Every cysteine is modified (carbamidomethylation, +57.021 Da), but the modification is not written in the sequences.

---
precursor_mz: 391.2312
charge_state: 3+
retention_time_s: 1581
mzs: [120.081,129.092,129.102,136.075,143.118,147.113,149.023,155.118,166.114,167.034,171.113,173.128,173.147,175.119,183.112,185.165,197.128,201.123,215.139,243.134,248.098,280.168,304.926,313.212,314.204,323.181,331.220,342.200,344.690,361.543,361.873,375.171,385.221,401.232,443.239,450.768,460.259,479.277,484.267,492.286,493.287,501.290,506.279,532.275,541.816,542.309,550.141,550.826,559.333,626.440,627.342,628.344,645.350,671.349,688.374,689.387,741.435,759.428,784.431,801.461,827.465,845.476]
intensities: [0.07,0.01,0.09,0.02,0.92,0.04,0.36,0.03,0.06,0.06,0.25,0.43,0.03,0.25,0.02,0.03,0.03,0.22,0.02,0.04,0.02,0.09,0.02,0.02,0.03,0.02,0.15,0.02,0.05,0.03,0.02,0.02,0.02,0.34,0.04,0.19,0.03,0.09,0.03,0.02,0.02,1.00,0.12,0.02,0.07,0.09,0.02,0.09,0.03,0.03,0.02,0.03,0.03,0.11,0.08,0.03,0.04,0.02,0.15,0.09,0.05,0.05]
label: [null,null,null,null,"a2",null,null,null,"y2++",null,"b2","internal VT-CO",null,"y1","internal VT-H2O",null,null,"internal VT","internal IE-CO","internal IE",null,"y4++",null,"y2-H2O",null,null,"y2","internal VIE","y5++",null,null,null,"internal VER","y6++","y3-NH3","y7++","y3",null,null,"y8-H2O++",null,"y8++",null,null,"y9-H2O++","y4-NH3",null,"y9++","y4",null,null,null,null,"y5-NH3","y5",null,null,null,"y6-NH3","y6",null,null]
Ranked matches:
* AVTVIEVERR 0.99
Modifications: none | Elemental formula: C50H90N16O16 | Theoretical neutral mass: 1170.6721 Da | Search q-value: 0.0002 | Observed mass: 1170.672 Da | Order not fixed by the main ion series: none

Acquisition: The enzyme used for digestion was trypsin. These spectra were measured on Q Exactive HF.